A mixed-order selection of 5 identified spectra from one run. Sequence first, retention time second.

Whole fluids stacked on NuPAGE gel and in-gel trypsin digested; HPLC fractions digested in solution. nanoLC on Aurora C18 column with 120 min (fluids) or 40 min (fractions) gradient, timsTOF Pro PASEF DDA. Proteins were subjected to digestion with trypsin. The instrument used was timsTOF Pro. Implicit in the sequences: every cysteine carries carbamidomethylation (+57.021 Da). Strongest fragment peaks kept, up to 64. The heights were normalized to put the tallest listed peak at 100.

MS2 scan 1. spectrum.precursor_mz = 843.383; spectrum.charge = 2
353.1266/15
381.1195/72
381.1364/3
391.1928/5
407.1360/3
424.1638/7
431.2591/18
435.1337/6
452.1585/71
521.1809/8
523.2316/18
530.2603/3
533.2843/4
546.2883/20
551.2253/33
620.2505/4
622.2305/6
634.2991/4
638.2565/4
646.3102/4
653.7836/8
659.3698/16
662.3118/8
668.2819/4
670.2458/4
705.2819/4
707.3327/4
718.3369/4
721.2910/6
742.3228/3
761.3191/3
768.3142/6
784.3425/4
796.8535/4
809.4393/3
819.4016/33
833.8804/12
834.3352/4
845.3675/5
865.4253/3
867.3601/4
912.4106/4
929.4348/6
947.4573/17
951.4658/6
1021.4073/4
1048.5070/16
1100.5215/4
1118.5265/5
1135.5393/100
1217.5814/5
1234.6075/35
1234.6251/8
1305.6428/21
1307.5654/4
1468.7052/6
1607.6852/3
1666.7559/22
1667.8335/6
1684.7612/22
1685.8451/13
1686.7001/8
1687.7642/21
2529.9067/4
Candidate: CGYAVSTQCIDGNLK
Certainty: 99%
Alternatives: none in contention
Fragment ions: a3 (353.1266), b3 (381.1195), a4 (424.1638), y4 (431.2591), b4 (452.1585), a5 (523.2316), y5 (546.2883), b5 (551.2253), b6-H2O (620.2505), b6 (638.2565), y6 (659.3698), b7-H2O (721.2910), y7 (819.4016), b8 (867.3601), y8 (947.4573), y9 (1048.5070), y10 (1135.5393), y11-NH3 (1217.5814), y11 (1234.6075), y12 (1305.6428), y13 (1468.7052)
RT (min): 46.1

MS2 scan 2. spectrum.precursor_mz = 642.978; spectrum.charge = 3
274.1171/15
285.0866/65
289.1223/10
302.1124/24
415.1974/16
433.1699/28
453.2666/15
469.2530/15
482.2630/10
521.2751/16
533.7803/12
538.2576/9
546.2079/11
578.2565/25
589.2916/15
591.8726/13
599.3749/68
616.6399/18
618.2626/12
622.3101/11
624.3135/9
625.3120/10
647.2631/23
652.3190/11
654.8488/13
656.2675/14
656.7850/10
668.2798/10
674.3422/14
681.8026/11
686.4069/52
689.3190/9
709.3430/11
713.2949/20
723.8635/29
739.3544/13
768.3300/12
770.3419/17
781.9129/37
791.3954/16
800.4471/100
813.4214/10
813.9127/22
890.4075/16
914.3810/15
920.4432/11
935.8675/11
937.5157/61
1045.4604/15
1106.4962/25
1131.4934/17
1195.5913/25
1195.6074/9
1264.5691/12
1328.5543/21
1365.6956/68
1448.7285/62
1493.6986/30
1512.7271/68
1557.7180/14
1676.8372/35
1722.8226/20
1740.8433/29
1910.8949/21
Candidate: WDIM(ox)GLEEHNSPLELK
Certainty: 99%
Alternatives: none in contention
Fragment ions: a2 (274.1171), b2 (302.1124), b3 (415.1974), internal PLEL (453.2666), y8^2 (469.2530), y9^2 (533.7803), y10-H2O^2 (589.2916), y5 (599.3749), y11^2 (654.8488), b11-NH3^2 (656.2675), y12-H2O^2 (674.3422), y6 (686.4069), y7 (800.4471), y14^2 (813.4214), y8 (937.5157), y10 (1195.5913), b11 (1328.5543), y12 (1365.6956), y13-CH4SO (1448.7285), y13 (1512.7271), y15-CH4SO (1676.8372), y15-H2O (1722.8226), y15 (1740.8433)
RT (min): 70.7

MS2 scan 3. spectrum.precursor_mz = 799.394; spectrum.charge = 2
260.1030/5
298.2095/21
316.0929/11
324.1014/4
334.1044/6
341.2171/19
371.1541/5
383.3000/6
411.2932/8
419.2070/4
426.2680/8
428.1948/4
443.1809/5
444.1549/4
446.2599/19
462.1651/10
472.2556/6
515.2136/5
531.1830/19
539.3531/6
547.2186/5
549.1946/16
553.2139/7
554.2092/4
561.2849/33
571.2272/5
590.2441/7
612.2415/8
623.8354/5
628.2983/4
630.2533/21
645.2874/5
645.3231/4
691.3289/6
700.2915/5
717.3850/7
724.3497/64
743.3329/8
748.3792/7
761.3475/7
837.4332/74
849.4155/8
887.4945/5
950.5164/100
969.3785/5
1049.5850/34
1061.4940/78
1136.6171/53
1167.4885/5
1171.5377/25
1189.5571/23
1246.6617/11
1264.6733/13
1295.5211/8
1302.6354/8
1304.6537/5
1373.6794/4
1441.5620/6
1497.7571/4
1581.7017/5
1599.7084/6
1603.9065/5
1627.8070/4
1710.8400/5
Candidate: DSMQSVILYDGLEK
Certainty: 99%
Alternatives: none in contention
Fragment ions: b3-H2O (316.0929), b3 (334.1044), b4-H2O (444.1549), y4 (446.2599), b4 (462.1651), b5-H2O (531.1830), b5 (549.1946), y5 (561.2849), y11-H2O^2 (623.8354), b6-H2O (630.2533), y6 (724.3497), b7-H2O (743.3329), b7 (761.3475), y7 (837.4332), y8 (950.5164), y9 (1049.5850), y10 (1136.6171), y11-H2O (1246.6617), y11 (1264.6733)
RT (min): 71.1

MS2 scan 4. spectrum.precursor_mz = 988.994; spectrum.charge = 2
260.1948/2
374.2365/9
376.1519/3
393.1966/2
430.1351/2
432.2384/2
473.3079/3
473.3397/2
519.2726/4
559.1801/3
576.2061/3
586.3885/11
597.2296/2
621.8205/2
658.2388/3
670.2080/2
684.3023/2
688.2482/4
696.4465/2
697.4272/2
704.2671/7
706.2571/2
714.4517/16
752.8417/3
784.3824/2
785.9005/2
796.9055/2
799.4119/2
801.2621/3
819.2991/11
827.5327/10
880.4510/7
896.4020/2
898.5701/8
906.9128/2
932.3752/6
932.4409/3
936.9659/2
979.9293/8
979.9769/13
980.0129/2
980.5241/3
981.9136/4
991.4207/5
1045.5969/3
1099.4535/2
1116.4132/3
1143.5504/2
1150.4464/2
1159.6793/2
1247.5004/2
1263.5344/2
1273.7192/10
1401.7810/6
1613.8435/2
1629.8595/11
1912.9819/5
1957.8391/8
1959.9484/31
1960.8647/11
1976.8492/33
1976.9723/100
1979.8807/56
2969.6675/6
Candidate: SMENNQDLM(ox)AIQIVNLK
Certainty: 99%
Alternatives: none in contention
Fragment ions: y2 (260.1948), y3 (374.2365), internal DLM(ox) (376.1519), y4 (473.3079), b5-NH3 (559.1801), b5 (576.2061), y5 (586.3885), y6-NH3 (697.4272), b6 (704.2671), y6 (714.4517), b7 (819.2991), y7 (827.5327), y8 (898.5701), b8 (932.3752), y16-NH3^2 (936.9659), prec-H2O^2 (979.9769), y9 (1045.5969), b10 (1150.4464), b11 (1263.5344), y11 (1273.7192), y12 (1401.7810), y14 (1629.8595), prec (1976.9723)
RT (min): 71.2

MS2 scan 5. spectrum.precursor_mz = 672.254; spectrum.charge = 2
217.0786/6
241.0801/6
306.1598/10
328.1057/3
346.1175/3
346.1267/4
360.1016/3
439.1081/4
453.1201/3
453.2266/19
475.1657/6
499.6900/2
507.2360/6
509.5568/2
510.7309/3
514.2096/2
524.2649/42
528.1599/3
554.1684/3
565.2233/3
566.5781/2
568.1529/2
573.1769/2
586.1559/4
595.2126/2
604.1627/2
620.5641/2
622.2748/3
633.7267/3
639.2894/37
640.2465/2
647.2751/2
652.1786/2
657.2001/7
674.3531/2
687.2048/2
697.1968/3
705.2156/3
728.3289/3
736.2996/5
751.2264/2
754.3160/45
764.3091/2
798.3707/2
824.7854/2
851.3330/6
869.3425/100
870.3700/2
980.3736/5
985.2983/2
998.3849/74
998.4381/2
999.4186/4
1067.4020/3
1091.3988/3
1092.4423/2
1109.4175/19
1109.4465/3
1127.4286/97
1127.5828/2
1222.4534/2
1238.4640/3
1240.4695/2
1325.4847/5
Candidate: SEEEDDDAFMR
Certainty: 99%
Alternatives: none in contention
Fragment ions: b2 (217.0786), y2 (306.1598), b3 (346.1267), internal EDD (360.1016), y3 (453.2266), b4 (475.1657), y4-NH3 (507.2360), y4 (524.2649), y5 (639.2894), b6-H2O (687.2048), b6 (705.2156), y6-H2O (736.2996), y6 (754.3160), y7-H2O (851.3330), y7 (869.3425), y8-H2O (980.3736), y8 (998.3849), y9-H2O (1109.4175), y9 (1127.4286), y10-H2O (1238.4640)
RT (min): 30.3